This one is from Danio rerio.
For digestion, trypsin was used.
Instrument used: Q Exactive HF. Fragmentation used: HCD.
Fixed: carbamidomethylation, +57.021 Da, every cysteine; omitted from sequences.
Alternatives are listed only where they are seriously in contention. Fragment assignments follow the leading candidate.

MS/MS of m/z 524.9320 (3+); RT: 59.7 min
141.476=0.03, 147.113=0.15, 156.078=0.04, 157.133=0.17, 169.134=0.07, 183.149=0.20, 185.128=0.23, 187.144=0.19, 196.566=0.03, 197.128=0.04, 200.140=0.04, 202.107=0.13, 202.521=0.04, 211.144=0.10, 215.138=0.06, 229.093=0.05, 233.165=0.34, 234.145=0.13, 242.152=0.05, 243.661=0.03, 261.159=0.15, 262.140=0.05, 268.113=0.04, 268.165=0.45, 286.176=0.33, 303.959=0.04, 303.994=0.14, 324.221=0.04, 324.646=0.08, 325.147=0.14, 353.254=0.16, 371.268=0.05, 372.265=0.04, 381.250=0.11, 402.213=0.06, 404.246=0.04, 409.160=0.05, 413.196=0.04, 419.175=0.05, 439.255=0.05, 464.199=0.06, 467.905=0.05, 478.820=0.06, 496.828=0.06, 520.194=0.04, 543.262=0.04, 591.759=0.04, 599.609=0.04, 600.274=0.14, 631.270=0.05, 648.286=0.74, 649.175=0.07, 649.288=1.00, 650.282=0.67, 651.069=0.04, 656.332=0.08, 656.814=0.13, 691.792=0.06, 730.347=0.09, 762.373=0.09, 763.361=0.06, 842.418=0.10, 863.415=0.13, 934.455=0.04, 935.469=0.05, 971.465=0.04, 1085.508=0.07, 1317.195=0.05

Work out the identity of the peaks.
147.113: y1, 234.145: y2, 404.246: y4, 656.332: y6, 842.418: y7, 971.465: y8, 1085.508: y9, 543.262: y9^2, 600.274: y10^2, 656.814: y11^2, 730.347: y12^2, 261.159: b2, 413.196: y7-NH3^2, 591.759: y10-NH3^2, 233.165: a2

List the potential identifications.
  IFINNEWHDAVSK (confidence 0.99)

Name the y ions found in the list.
y1, y2, y4, y6, y7, y8, y9, y10, y11 and y12.

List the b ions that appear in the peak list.
b2.